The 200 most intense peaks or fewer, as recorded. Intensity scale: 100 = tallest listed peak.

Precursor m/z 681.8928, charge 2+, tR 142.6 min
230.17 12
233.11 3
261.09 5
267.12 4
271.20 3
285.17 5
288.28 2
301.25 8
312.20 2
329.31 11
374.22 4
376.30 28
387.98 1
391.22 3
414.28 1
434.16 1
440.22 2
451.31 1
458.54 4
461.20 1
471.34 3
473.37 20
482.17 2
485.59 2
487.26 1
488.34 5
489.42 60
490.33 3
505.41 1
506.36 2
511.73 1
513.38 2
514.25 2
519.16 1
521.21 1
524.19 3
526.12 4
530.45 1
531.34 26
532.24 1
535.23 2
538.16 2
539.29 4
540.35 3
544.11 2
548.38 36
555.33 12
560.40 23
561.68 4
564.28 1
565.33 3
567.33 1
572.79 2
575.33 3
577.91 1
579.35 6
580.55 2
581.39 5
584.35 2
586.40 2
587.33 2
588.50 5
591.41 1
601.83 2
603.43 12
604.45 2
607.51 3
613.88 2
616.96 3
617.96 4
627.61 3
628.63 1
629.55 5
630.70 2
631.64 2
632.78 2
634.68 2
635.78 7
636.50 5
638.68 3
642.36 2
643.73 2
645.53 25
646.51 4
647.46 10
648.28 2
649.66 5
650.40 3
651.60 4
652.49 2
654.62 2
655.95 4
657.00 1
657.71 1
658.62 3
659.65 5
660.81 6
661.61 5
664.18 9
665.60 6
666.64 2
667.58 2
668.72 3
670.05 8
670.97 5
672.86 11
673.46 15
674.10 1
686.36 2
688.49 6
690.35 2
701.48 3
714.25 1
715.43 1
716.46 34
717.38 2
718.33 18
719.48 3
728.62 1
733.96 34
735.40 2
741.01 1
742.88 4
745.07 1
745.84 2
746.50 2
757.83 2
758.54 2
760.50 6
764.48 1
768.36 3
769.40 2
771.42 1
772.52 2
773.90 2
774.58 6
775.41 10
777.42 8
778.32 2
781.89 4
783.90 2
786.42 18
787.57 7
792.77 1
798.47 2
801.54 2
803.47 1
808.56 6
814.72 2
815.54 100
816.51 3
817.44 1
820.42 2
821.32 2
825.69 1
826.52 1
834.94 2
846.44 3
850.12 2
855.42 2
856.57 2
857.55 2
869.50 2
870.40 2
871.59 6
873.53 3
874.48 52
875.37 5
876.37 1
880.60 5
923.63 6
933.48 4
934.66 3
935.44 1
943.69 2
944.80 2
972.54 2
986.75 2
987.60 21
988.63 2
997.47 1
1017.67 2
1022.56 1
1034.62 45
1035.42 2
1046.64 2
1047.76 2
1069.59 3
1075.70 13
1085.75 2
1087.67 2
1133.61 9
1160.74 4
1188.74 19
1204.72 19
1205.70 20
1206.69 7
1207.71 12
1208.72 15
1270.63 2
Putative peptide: [TMT6plex]-VC[Carbamidomethyl]NLVPYLR
Assignment confidence: 99%
Next best: n/a
Mods: a TMT 6/10/11-plex tag on the N-terminus and carbamidomethylation on C2
Elemental formula: C59[13C]4H104N15[15N]O15S
Calculated monoisotopic mass: 1361.7692 Da
Mass error: +1.3 ppm
Explained intensity: 39%
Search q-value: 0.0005
Protein: ATP-binding cassette sub-family G member 1 (ABCG1, P45844)
Residues: 301-309
Observed mass: 1361.771 Da
Residues whose order the peaks leave open: P6-Y7
Explained peaks: [(271.20, "y2-NH3+"), (301.25, "a1+"), (329.31, "b1+"), (471.34, "b2-H2O+"), (489.42, "b2+"), (490.33, "b2+ isotope"), (531.34, "y4-NH3+"), (532.24, "y4-NH3+ isotope"), (548.38, "y4+"), (575.33, "a3+"), (603.43, "b3+"), (604.45, "b3+ isotope"), (647.46, "y5+"), (648.28, "y5+ isotope"), (672.86, "parent-H2O++"), (688.49, "a4+"), (716.46, "b4+"), (717.38, "b4+ isotope"), (760.50, "y6+"), (815.54, "b5+"), (816.51, "b5+ isotope"), (874.48, "y7+"), (875.37, "y7+ isotope"), (1034.62, "y8+"), (1035.42, "y8+ isotope"), (1075.70, "b7+"), (1188.74, "b8+")]

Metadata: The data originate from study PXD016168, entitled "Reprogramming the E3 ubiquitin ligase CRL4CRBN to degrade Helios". The sample material stems from Homo sapiens. The sample: run type: fraction series; strain: Jurkat; material: cells; health: T-cell acute lymphoblastic leukemia cell line; time: 4 hours; tmt channels: vehicle (DMSO) x3, ALV1 1 µM, ALV2 1 µM; fraction: 14. enzyme=trypsin. How were the spectra acquired? On Orbitrap Fusion Lumos, using CID. Fragment masses are of low resolution, good to about 0.5 m/z.